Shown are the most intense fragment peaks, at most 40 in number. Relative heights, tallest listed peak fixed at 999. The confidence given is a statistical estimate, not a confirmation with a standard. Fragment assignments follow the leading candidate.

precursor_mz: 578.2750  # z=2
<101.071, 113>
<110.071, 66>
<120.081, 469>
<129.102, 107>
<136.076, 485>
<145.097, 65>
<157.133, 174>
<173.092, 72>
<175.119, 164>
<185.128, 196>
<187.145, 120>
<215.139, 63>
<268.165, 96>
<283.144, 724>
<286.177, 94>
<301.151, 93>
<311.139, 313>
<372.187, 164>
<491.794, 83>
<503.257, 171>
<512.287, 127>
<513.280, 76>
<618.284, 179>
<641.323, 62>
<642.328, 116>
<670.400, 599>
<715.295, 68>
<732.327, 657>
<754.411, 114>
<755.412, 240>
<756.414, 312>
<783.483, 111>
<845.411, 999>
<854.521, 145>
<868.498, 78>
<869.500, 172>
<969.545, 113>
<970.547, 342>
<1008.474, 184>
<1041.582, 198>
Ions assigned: 175.119 is y1, 503.257 is y4, 618.284 is y5, 732.327 is y6, 845.411 is y7, 1008.474 is y8, 311.139 is b2, 715.295 is y6-NH3, 283.144 is a2, 101.071 is imm. Q, 120.081 is imm. F, 136.076 is imm. Y
Peptide candidates:
  FYLNDQAER: 0.99
Modified residues: none | Bonds covered: 6 of 8 | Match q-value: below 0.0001 | Source protein: 5-oxopent-3-ene-1,2,5-tricarboxylate decarboxylase (Amuc_0064, B2ULC0) | Position in protein: 5-13 | Protein's organism: Akkermansia muciniphila | Observed mass: 1154.535 Da | Order not shown by the fragments: Q6-E8

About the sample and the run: Biological source: Akkermansia muciniphila ATCC BAA-835. Sample details: strain: MucT (ATCC BAA-835); material: cells; medium: basal medium; treatment: vehicle control; time: 12 h. Proteins were subjected to digestion with trypsin. Mass spectrometer Orbitrap Exploris 480, fragmentation HCD.